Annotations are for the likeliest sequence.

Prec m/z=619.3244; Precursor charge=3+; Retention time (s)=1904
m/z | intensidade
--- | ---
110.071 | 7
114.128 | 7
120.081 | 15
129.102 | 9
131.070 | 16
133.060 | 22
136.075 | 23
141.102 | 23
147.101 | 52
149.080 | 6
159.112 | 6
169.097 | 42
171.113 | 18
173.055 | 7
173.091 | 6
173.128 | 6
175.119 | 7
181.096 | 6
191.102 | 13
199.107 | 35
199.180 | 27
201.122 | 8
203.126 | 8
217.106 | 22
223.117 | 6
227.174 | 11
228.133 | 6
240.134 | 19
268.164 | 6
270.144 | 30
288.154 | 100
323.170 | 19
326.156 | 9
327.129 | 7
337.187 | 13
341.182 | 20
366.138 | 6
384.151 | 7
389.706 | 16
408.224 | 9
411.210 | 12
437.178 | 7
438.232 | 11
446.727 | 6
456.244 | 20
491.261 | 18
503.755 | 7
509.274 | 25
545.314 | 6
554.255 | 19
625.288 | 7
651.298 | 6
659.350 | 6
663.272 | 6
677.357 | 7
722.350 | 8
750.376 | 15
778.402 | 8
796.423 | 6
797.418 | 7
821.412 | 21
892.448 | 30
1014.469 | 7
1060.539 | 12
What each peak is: y(2) +TA = 191.102; y(3) +P = 288.154; y(5) +PA = 456.244; y(9) = 796.423; b(5) = 384.151; b(7) +VA = 554.255; b(9) +PV = 750.376; b(10) +A = 821.412; b(11) +A = 892.448; b(13) +PA = 1060.539; y(2)-H2O = 173.091; y(3)-H2O = 270.144; y(4)-H2O = 341.182; y(5)-H2O = 438.232; y(9)-H2O = 778.402; b(5)-H2O = 366.138; int AAP = 240.134; int VAP = 268.164; int PGGD = 327.129; int APAP = 337.187; int PAPAA = 408.224; int PAPAAT = 509.274
Assignment: GPGGDVAPVAAPAPAATPAPTA (0.90)
Elemental formula: C82H130N22O27
Monoisotopic mass: 1854.9476 Da
Precursor mass error: +2.0 ppm
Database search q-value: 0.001
Measured neutral mass: 1854.951 Da
Order not shown by the fragments: G1-D5, V6-A7, P8-V9, P12-A13, P14-T17, P18-A19, T21-A22

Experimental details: Taxonomy: Arabidopsis thaliana. The sample: material: anthers; time: flower stage 12-15; genotype: wild type; extract: anti-GFP immunoprecipitation. The peptides result from digestion with trypsin. The fragmentation method was HCD, and the measurements were made on LTQ.